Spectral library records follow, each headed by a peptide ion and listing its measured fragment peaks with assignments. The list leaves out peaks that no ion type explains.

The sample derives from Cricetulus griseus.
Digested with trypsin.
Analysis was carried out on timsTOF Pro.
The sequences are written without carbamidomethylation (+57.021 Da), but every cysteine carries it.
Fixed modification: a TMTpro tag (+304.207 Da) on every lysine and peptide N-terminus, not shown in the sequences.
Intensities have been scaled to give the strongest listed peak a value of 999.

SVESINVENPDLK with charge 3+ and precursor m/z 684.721
392.246[43] (b1+)
451.318[304] (y1+)
463.319[40] (a2+)
491.314[132] (b2+)
564.402[176] (y2+)
620.353[452] (b3+)
661.411[52] (y3-H2O+)
679.425[355] (y3+)
689.376[378] (b4-H2O+)
707.387[999] (b4+)
776.483[638] (y4+)
802.465[39] (b5-H2O+)
820.473[359] (b5+)
890.524[119] (y5+)
906.519[66] (a6+)
934.514[586] (b6+)
1019.571[83] (y6+)
Match confidence: almost certain, 99%

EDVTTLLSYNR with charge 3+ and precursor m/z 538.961
136.076[999] (Y immonium)
158.093[64] (y1-NH3+)
272.136[49] (y2-NH3+)
406.261[36] (a1+)
434.257[72] (b1+)
522.233[32] (y4-NH3+)
549.281[565] (b2+)
620.355[48] (a3+)
630.342[18] (b3-H2O+)
648.350[199] (b3+)
652.339[210] (y5+)
731.387[71] (b4-H2O+)
749.397[129] (b4+)
765.424[91] (y6+)
832.438[70] (b5-H2O+)
848.463[17] (y7-H2O+)
Match confidence: almost certain, 99%